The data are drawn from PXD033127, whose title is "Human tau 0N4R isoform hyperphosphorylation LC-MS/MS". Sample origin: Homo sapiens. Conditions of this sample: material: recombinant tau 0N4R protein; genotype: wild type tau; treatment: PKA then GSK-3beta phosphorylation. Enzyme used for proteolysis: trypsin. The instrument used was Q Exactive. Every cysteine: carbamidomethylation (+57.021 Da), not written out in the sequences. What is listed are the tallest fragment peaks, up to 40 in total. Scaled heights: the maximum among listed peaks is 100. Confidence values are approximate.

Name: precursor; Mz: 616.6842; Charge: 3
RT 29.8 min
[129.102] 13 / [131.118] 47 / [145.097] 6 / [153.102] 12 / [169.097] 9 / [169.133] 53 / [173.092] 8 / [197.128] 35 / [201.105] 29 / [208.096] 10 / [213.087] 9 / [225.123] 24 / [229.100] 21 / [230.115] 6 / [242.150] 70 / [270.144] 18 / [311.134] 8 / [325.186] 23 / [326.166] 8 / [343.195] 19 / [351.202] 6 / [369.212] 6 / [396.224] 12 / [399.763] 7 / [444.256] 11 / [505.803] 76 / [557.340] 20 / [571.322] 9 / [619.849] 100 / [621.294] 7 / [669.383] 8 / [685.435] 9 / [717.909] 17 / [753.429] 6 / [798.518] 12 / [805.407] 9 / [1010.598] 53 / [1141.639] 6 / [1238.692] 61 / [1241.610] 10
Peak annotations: y5 at 557.340, y6 +K at 685.435, y7 +L at 798.518, y7^2 at 399.763, y9 +PD at 1010.598, y9^2 at 505.803, y10 +M at 1141.639, y10^2 at 571.322, y11 +P at 1238.692, y11^2 at 619.849, y12^2 +V at 669.383, y13^2 +P at 717.909, y14^2 +A at 753.429, b2 +LQ at 242.150, b3 +T at 343.195, y1-H2O at 129.102, b2-NH3 at 225.123, b3-H2O at 325.186, b4-H2O at 396.224, int TA-CO at 145.097, int AP at 169.097, int PV-CO at 169.133, int TA at 173.092, int PV at 197.128, int PM-CO at 201.105, int PD at 213.087, int PM at 229.100, int QT at 230.115, int TAP at 270.144, int TAPV at 369.212
Assignment: LQTAPVPMPDLKNVKS(-h2o)K
Estimated confidence: 85%
Modifications: dehydration on S16
Chemical formula: C83H142N22O23S
Bonds covered: 10 of 16
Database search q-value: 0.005
Protein match: Microtubule-associated protein tau (MAPT, P10636)
Position in protein: 560-576
Taxon: Homo sapiens
Precursor neutral mass: 1847.031 Da
Order taken from the database: L1-Q2, P9-D10, N13-K17